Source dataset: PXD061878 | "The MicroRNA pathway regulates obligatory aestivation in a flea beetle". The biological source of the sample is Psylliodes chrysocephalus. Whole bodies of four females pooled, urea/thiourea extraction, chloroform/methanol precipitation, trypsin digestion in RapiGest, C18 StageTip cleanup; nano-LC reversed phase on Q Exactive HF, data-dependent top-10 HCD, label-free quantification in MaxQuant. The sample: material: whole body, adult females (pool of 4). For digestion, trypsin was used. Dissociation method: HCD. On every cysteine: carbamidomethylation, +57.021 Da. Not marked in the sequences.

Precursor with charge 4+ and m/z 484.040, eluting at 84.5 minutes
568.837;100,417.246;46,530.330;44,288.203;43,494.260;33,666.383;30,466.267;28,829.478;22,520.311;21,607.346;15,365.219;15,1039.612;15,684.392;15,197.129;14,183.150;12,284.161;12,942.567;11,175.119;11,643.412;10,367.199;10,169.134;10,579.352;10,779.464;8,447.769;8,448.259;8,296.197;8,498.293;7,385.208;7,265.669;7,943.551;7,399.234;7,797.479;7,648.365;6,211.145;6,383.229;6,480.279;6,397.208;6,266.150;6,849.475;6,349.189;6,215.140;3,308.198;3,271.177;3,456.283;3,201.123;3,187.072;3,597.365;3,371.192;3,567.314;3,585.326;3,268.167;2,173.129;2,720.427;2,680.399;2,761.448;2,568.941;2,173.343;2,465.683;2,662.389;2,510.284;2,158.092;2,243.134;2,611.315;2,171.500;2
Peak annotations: y1 (175.12), y2 (288.20), y3 (417.25), y4 (530.33), y4(2+) (265.67), y5 (643.41), y7 (829.48), y8 (942.57), y9 (1039.61), y9(2+) (520.31), y10(2+) (568.84), b2 (197.13), b3 (296.20), b4 (383.23), b6 (597.37), b7 (684.39), b8 (797.48), y1-NH3 (158.09), y2-NH3 (271.18), y3-H2O (399.23), b4-H2O (365.22), b5-H2O (466.27), b6-H2O (579.35), b7-H2O (666.38), b8-H2O (779.46), a2 (169.13), int. IS-CO (173.13), int. IP-CO (183.15), int. GE (187.07), int. IS (201.12), int. IP (211.15), int. TI (215.14), int. EI (243.13), int. PVS-H2O (266.15), int. PLG (268.17), int. PVS (284.16), int. IPP (308.20), int. PVST (385.21), int. PLGE (397.21), int. PPLGE (494.26), int. PVSTI (498.29), int. PVSTIS (585.33), int. PPLGEI (607.35)
Suggested sequence: VPVSTISIPPLGEILELR
Confidence in the match: 0.99
Mods: none
Matched intensity: 88%
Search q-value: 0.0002
Neutral mass: 1932.131 Da